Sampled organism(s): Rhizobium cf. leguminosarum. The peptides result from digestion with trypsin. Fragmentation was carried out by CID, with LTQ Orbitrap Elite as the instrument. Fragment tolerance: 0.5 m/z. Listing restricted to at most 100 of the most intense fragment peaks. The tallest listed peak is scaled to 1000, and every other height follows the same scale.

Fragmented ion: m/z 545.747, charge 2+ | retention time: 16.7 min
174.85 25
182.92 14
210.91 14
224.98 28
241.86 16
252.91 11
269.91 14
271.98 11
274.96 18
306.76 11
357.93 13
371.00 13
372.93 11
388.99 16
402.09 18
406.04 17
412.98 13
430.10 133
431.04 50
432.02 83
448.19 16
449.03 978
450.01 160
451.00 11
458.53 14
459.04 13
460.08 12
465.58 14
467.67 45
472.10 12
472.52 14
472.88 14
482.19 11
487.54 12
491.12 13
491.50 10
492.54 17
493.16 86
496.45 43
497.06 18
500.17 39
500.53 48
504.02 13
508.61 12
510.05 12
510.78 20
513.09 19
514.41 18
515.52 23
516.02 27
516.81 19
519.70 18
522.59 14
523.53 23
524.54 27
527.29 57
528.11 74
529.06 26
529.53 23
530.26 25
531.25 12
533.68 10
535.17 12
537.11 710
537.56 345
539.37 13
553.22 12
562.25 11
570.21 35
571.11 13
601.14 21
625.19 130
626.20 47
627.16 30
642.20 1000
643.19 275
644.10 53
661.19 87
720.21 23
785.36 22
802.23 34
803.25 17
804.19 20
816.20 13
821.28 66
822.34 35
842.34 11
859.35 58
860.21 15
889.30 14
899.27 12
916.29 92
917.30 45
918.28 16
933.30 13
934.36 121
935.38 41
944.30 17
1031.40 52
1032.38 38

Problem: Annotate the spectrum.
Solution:
m/z 449.03: y4
m/z 661.19: y6
m/z 821.28: y7
m/z 934.36: y8
m/z 467.67: y8^2+
m/z 430.10: b3
m/z 527.29: b4
m/z 642.20: b5
m/z 802.23: b6
m/z 859.35: b7
m/z 916.29: b8
m/z 432.02: y4-17
m/z 625.19: b5-17
m/z 785.36: b6-17
m/z 537.11: prec-18^2+
m/z 537.56: prec-17^2+
m/z 431.04: b3 iso1
m/z 450.01: y4 iso1
m/z 626.20: b5-17 iso1
m/z 822.34: y7 iso1
m/z 860.21: b7 iso1
m/z 935.38: y8 iso1

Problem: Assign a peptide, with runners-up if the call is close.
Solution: RIC(+57.02)PDC(+57.02)GGR (confident, 99%)